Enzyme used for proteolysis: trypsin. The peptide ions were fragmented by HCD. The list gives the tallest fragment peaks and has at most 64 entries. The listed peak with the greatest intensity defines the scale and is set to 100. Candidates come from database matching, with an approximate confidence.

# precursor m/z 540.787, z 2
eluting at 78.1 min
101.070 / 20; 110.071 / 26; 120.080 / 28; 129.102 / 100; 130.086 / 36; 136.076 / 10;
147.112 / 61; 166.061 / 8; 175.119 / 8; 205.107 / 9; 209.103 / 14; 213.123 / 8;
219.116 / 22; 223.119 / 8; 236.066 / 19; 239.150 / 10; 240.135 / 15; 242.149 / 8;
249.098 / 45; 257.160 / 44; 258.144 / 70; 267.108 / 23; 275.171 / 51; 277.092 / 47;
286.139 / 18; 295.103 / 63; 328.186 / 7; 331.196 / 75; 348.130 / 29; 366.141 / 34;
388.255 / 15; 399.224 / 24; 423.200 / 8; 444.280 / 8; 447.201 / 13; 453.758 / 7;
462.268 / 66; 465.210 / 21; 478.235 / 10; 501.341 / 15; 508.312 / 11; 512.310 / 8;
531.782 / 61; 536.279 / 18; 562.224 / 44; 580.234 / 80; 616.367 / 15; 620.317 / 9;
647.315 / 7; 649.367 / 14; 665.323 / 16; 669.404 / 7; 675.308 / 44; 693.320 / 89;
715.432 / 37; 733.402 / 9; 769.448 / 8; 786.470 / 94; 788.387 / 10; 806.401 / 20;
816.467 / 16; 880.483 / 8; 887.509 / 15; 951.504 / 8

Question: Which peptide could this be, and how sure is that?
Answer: (ac)-DHAVDLIQK [99%]

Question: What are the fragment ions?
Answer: {"y1": 147.112, "y2": 275.171, "y3": 388.255, "y4": 501.341, "y5": 616.367, "y6": 715.432, "y7": 786.470, "y8^2+": 462.268, "b2": 295.103, "b3": 366.141, "b4": 465.210, "b5": 580.234, "b6": 693.320, "b7": 806.401, "y1-H2O": 129.102, "y1-NH3": 130.086, "y2-H2O": 257.160, "y2-NH3": 258.144, "y7-NH3": 769.448, "y8-NH3^2+": 453.758, "b2-H2O": 277.092, "b3-H2O": 348.130, "b4-H2O": 447.201, "b5-H2O": 562.224, "b6-H2O": 675.308, "b7-H2O": 788.387, "a2": 267.108, "a6": 665.323, "p-H2O^2+": 531.782, "HA internal": 209.103, "IQ internal": 242.149, "AVD internal": 286.139, "VDL internal": 328.186, "AVDL internal": 399.224, "HAVD internal": 423.200, "imm Q": 101.070, "imm H": 110.071}

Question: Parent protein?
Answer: Complement C4-A (C4A, P0C0L4), residues 1043 to 1051; number of other genes with the same peptide: 1.

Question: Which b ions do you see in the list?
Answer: b2, b3, b4, b5, b6 and b7.

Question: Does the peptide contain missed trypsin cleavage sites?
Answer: No missed cleavages.

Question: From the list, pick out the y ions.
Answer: y1, y2, y3, y4, y5, y6, y7 and y8.